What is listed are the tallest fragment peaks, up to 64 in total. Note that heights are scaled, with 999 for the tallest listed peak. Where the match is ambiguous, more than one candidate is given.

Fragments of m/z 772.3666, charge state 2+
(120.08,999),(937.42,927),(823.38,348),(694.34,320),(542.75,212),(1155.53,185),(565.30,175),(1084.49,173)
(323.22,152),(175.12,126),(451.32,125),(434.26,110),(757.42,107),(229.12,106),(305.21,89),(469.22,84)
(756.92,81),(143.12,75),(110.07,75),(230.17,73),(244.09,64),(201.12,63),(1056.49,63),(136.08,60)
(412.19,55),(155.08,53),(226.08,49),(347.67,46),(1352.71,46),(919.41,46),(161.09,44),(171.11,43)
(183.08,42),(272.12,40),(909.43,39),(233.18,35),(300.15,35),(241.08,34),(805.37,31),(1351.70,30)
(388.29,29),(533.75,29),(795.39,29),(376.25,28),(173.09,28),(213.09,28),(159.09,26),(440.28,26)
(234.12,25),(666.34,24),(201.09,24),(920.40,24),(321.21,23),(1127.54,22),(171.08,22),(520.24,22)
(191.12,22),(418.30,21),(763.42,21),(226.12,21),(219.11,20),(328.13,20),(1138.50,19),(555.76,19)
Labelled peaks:
  161.09 y2
  434.26 b1
  565.30 b2
  694.34 b3
  823.38 b4
  937.42 b5
  1084.49 b6
  1155.53 b7
  272.12 y3-H2O
  805.37 b4-H2O
  919.41 b5-H2O
  920.40 b5-NH3
  1138.50 b7-NH3
  666.34 a3
  795.39 a4
  909.43 a5
  1056.49 a6
  1127.54 a7
  143.12 internal AV-CO
  171.11 internal AV
  173.09 internal EA-CO
  183.08 internal EA-H2O
  191.12 internal FA-CO
  201.09 internal EA
  201.12 internal VE-CO
  219.11 internal FA
  226.08 internal EN-H2O
  229.12 internal VE
  244.09 internal EN
  300.15 internal AVE
  120.08 imm F
  305.21 intact tag
Peptide call: [TMTpro]-EMEENFAVEAA
Confidence: high
Modifications: a TMTpro tag on the N-terminus; Calculated monoisotopic mass: 1542.7197 Da; Precursor mass error: -0.7 ppm; Backbone bonds with an ion: 8 of 10; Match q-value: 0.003; Protein match: Vimentin (VIM, P08670); Position in protein: 346-356; Measured neutral mass: 1542.719 Da; Cleavage: one end was not made by the enzyme

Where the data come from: Biological source: Homo sapiens. Protein digestion was performed with trypsin. These are HCD spectra acquired on Orbitrap Exploris 480.